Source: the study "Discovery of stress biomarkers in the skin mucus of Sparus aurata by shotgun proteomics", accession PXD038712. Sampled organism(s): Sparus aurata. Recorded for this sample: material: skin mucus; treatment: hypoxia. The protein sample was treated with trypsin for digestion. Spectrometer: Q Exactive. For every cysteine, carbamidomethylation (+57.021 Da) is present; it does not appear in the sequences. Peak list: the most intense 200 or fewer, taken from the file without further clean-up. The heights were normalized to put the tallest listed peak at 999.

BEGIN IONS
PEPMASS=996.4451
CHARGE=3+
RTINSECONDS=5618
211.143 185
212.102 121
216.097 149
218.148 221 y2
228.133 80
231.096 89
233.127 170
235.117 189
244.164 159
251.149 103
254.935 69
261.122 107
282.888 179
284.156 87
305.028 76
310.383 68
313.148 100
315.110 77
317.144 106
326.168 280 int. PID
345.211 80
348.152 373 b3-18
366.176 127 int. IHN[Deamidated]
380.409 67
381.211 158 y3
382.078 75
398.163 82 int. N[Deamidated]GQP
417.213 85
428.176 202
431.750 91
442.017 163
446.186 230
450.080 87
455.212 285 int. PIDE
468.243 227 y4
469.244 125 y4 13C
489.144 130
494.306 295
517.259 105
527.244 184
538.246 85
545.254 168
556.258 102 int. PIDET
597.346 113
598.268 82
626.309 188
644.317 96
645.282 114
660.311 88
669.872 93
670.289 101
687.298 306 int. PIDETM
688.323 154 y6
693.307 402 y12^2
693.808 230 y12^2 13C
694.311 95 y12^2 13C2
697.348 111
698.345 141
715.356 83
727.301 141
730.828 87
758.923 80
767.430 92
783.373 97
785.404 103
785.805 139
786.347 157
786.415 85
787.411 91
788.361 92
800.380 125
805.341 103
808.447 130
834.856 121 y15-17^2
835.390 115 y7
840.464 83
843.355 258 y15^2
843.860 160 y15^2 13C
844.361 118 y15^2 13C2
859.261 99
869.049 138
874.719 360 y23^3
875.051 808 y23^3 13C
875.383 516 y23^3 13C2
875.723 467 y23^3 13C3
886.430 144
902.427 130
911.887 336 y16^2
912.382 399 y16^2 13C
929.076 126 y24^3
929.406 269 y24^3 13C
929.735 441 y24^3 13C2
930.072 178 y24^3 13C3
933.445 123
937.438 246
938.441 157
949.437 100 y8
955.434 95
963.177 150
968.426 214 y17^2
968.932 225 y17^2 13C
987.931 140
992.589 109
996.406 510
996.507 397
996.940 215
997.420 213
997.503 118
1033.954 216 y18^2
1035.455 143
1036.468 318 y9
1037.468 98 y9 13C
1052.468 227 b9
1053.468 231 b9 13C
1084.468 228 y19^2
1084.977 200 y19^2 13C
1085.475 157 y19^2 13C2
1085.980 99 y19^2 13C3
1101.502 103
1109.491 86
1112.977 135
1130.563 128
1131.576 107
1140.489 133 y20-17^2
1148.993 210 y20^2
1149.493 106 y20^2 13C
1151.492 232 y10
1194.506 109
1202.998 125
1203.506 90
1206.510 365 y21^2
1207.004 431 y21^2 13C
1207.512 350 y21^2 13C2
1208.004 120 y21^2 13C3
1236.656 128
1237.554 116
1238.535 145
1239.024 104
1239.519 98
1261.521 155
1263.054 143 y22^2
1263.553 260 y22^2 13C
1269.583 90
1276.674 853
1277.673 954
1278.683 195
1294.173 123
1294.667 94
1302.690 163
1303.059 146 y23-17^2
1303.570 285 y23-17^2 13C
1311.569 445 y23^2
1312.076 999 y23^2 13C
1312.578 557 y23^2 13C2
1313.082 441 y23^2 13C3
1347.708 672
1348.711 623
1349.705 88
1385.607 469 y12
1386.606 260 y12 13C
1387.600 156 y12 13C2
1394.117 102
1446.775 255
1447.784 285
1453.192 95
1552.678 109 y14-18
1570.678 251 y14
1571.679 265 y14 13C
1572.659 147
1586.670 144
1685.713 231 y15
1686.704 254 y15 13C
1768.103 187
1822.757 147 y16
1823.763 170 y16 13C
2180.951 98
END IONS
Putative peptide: TTYPIDETMIHN[Deamidated]GQPHDSNFGYSYAK [probable]
Modifications: deamidation on N12 | Molecular formula: C132H187N33O45S | Calculated mass: 2986.3080 Da | From protein: GDP-L-fucose synthase (GFUS, A0A671VRG1) | Species: Sparus aurata | Measured neutral mass: 2986.313 Da | Stretches of unproven order: G13-Q14, P15-H16, G21-Y22, A25-K26